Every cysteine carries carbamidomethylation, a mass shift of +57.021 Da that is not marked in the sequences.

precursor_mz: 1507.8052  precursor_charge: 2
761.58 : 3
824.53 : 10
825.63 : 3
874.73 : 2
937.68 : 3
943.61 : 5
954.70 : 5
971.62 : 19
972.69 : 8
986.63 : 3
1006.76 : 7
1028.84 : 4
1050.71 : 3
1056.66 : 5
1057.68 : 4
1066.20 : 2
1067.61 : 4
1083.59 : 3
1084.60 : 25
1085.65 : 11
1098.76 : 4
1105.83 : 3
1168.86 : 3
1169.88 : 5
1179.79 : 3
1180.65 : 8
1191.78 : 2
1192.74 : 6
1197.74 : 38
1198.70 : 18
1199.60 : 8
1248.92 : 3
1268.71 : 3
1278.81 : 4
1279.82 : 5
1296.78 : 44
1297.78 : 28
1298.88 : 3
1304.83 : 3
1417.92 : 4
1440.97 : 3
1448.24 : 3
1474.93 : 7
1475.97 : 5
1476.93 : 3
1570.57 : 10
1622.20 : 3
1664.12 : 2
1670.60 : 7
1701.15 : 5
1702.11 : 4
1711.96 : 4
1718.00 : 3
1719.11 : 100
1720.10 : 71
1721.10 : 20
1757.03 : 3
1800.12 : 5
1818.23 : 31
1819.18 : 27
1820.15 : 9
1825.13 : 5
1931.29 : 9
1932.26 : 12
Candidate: VNSEQEHFLIVPFGLLYSEVTASSLVK(+8.01) (prob. 90%)
Modifications: a heavy SILAC label on K27; Calculated mass: 3013.5892 Da; Intensity explained: 78%; Taxon: Mus musculus; Residues the ladder does not order: V1-H7, P12-F13, S18-K27
Peak identities: 1719.11 = y16, 1720.10 = y16 isotope, 1296.78 = b11, 1197.74 = b10, 1818.23 = y17, 1297.78 = b11 isotope, 1819.18 = y17 isotope, 1084.60 = b9, 971.62 = b8, 1198.70 = b10 isotope, 1932.26 = y18 isotope, 1085.65 = b9 isotope, 824.53 = b7, 1931.29 = y18, 972.69 = b8 isotope, 1180.65 = b10-NH3, 1474.93 = y14, 943.61 = a8, 1800.12 = y17-H2O, 1475.97 = y14 isotope, 1279.82 = b11-NH3, 1056.66 = a9, 1701.15 = y16-H2O, 1169.88 = a10, 1417.92 = y13, 1278.81 = b11-H2O, 1067.61 = b9-NH3, 1028.84 = y10, 1179.79 = b10-H2O, 1268.71 = a11, 1304.83 = y12, 825.63 = b7 isotope, 1191.78 = y11

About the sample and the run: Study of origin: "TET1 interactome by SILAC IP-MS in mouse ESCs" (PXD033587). The biological material was derived from Mus musculus. Conditions of this sample: material: embryonic stem cells; silac mix: empty vector IP (light) vs Tet1 FLAG IP (heavy). Enzyme: trypsin. Instrument = LTQ Orbitrap Velos; fragmentation = CID. MS2 resolution: low (0.5 m/z tolerance).